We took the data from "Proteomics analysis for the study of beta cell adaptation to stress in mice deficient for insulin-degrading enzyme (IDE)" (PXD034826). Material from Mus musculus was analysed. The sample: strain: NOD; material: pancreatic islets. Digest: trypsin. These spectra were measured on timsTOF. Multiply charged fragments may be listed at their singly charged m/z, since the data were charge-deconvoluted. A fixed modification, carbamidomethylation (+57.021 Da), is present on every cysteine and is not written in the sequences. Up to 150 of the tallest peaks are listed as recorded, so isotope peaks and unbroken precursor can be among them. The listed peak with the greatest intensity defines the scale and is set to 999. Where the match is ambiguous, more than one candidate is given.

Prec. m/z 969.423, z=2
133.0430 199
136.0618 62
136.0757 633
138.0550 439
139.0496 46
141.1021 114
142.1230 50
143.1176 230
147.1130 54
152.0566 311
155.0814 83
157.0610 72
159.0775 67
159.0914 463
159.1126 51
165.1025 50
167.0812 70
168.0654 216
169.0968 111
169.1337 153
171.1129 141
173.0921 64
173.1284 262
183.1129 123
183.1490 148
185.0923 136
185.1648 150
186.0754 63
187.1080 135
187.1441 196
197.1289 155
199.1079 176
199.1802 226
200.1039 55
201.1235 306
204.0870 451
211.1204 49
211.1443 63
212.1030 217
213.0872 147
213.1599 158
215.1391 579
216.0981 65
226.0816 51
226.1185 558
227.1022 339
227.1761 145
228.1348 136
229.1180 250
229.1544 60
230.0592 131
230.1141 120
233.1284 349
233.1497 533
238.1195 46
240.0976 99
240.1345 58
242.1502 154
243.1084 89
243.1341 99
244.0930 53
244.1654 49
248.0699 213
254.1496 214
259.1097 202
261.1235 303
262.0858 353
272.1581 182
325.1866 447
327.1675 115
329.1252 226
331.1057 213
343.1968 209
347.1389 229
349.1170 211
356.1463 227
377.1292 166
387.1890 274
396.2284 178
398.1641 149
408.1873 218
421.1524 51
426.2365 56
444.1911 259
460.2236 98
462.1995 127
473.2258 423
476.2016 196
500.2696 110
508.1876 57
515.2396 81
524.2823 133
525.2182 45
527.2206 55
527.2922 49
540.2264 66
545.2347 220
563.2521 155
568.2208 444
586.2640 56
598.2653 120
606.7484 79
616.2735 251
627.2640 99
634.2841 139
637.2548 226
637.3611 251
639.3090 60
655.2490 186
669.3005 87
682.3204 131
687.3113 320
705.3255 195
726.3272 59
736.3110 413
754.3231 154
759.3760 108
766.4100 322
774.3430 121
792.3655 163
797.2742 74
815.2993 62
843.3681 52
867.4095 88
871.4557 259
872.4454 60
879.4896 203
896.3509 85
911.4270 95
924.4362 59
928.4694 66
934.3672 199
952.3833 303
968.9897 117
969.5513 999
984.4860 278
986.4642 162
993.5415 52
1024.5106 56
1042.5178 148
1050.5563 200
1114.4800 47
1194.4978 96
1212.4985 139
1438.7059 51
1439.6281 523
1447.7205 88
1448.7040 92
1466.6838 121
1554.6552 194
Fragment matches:
| m/z | ion |
|---|---|
| 136.0757 | immonium Y |
| 215.1391 | y2-H2O |
| 233.1497 | y2 |
| 568.2208 | internal CPYF |
| 262.0858 | b2 |
| 687.3113 | b7-H2O |
| 952.3833 | b9 |
| 444.1911 | b4-H2O |
| 616.2735 | b6-H2O |
| 347.1389 | internal CSV |
| 329.1252 | internal CSV-H2O |
| 545.2347 | b5-H2O |
| 212.1030 | internal AAS-H2O |
| 331.1057 | b3-H2O |
| 349.1170 | b3 |
| 133.0430 | immonium C(cam) |
| 934.3672 | b9-H2O |
| 705.3255 | b7 |
| 655.2490 | internal PYFCS |
| 792.3655 | b8 |
| 986.4642 | y8 |
| 563.2521 | b5 |
| 754.3231 | internal PYFCSV |
| 634.2841 | b6 |
| 1212.4985 | b11 |
| 462.1995 | b4 |
| 774.3430 | b8-H2O |
| 230.1141 | internal AAS |
| 460.2236 | internal CSVL |
| 1194.4978 | b11-H2O |
| 508.1876 | internal SCPY |
| 421.1524 | internal CPY |
Best hit: TCSLTAASCPYFCSVLT
Confidence in the match: 0.99
Modified residues: only the fixed ones
Chemical formula: C82H128N20O28S3
Theoretical neutral mass: 1936.8369 Da
Cleavages seen: 10 of 16
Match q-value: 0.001
Order not fixed by the main ion series: T1-C2, P10-Y11, F12-V15, L16-T17